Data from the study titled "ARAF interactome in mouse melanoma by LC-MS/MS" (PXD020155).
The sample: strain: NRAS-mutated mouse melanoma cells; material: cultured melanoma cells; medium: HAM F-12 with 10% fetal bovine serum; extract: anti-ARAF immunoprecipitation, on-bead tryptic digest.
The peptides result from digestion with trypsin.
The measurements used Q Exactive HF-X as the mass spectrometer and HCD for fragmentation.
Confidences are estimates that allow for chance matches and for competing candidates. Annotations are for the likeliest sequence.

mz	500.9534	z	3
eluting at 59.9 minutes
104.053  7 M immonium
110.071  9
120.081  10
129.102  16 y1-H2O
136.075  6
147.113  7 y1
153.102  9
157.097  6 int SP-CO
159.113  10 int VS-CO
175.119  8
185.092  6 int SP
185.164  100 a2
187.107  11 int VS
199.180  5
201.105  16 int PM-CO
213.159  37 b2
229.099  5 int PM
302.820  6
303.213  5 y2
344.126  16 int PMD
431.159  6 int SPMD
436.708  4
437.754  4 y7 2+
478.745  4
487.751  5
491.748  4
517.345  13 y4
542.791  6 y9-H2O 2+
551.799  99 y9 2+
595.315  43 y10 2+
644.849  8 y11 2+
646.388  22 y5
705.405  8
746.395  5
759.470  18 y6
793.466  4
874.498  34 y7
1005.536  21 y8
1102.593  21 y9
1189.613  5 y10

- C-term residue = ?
  It is lysine (K).

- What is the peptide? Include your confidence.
  VIVSPMDLETIRK
Confidence: secure
Other contenders: n/a

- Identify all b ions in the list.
  b2.